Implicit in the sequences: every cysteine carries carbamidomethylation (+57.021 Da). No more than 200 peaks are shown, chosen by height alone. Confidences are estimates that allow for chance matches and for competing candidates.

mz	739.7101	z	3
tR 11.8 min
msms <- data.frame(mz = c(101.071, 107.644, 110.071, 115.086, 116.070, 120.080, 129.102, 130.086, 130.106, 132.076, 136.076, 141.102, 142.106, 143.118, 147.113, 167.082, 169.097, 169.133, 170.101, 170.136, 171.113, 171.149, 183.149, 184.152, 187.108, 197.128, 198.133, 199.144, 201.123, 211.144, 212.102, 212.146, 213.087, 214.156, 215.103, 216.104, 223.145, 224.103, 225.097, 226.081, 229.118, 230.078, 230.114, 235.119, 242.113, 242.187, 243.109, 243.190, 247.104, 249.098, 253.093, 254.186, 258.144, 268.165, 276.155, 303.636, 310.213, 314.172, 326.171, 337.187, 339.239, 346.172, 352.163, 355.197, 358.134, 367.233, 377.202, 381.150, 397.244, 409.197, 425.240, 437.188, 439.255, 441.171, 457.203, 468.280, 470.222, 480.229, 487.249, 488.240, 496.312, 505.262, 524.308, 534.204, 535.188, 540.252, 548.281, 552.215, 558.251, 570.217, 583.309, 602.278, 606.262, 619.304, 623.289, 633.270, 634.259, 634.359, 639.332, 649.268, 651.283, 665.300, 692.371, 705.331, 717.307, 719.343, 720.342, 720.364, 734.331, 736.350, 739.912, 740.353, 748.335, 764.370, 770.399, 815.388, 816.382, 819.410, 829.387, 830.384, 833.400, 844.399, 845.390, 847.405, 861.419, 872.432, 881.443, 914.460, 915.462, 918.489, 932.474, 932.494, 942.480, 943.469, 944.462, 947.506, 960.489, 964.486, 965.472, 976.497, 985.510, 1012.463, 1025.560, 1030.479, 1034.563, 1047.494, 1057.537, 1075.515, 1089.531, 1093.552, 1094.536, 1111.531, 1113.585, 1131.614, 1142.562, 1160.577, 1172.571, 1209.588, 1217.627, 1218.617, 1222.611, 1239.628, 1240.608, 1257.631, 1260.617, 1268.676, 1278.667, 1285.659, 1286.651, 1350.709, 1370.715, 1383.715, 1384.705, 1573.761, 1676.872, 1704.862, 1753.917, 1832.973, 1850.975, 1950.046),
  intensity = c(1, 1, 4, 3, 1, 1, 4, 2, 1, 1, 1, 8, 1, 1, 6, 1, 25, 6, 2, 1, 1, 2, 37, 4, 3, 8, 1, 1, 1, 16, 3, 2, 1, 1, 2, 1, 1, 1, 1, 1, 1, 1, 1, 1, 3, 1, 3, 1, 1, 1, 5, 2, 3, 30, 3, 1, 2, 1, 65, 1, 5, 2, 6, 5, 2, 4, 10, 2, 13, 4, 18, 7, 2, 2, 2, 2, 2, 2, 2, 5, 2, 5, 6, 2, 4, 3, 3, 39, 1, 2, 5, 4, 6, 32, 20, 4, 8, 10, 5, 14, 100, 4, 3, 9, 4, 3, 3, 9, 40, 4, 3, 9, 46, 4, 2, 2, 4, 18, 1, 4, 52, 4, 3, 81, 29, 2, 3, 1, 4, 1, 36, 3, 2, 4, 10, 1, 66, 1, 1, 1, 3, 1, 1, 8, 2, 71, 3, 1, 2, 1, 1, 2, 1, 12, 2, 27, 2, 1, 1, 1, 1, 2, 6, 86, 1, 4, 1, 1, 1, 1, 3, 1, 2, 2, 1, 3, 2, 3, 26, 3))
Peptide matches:
1. GNQHDVPVIPLDVVDNQTEK - 0.99
Modified residues: none
Chemical formula: C95H153N27O34
Backbone bonds with an ion: 16 of 19
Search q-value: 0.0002
Neutral mass: 2216.108 Da
Order taken from the database: G1-H4
Assignments:
ion	m/z
b6	651.283
y11	1257.631
b8	847.405
y9	1047.494
b9	960.489
int PLD	326.171
y7	833.400
b7	748.335
y6	734.331
b5	552.215
int IP-CO	183.149
y8	932.474
y5	619.304
y10	1160.577
a6	623.289
a8	819.410
int PLDV	425.240
int IP	211.144
y3	377.202
b6-NH3	634.259
int VP	197.128
b4	437.188
int HDV	352.163
y11-NH3	1240.608
int VP-CO	169.133
int PLDVV	524.308
y1	147.113
int HD	253.093
y4	505.262
int PLDVVD	639.332
y1-H2O	129.102
b8-NH3	830.384
b9-NH3	943.469
b6-H2O	633.270
a4	409.197
int IP-CO 13C	184.152
y5-NH3	602.278
b5-NH3	535.188
imm(H)	110.071
y6-NH3	717.307
y12	1370.715
int DV-CO	187.108
a7	720.342
y2	276.155
b10	1057.537
y2-H2O	258.144
a9	932.494
int NQ	243.109
int QT-H2O	212.102
int DV	215.103
y1-NH3	130.086
y10-H2O	1142.562
int DNQ	358.134
int VV-CO	171.149
b5-H2O	534.204
int VDNQ	457.203
int PVI	310.213
y11-H2O	1239.628
int IPLD	439.255
int IP 13C	212.146
int QHD	381.150
y4-H2O	487.249
b9-H2O	942.480
y7-H2O	815.388
b8-H2O	829.387
int DVV	314.172
int LD	229.118
b12	1285.659
int DN	230.078
y8-H2O	914.460
int VV	199.144
imm(Q)	101.071
int VP 13C	198.133
int HD-CO	225.097
int VP-CO 13C	170.136
int QT	230.114
int LD-CO	201.123
int DV 13C	216.104
y1-H2O 13C	130.106

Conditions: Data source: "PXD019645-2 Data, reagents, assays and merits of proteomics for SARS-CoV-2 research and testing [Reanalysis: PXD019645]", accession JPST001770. Enzyme used for proteolysis: trypsin. Instrument used: Orbitrap Fusion Lumos.